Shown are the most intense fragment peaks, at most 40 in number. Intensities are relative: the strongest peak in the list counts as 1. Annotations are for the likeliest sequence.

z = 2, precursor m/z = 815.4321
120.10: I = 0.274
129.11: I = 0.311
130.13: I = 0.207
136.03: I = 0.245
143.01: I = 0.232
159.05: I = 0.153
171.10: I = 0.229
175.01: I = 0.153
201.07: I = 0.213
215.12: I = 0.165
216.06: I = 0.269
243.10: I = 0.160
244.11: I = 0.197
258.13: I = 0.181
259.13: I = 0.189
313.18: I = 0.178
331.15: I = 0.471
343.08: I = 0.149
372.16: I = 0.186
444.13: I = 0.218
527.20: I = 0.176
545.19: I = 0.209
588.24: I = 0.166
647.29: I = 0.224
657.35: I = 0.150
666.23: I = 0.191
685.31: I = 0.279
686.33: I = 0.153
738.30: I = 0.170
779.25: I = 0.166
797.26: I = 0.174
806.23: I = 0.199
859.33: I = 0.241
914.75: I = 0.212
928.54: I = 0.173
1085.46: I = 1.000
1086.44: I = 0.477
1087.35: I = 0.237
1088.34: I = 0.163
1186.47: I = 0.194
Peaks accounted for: y5 647.29, y7 859.33, y9 1085.46, y10 1186.47, b2 159.05, b3 331.15, b4 444.13, b5 545.19, y1-H2O 129.11, b3-H2O 313.18, b5-H2O 527.20, precursor-H2O++ 806.23, y9 isotope 1086.44
Top candidate: ASD[Carbamidomethyl]LTPELVNILC[Carbamidomethyl]K
Confidence: 55%
Not ruled out: [Carbamidomethyl]-ASDLTPELVNILC[Carbamidomethyl]K, 25%
Observed mass: 1628.850 Da

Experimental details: Sample organism: Exaiptasia diaphana. Conditions of this sample: material: host tissue fraction (symbionts removed). Protease used: trypsin. The mass spectrometer used was Orbitrap Fusion Lumos, with HCD as the fragmentation method. MS2 resolution: low (0.5 m/z tolerance).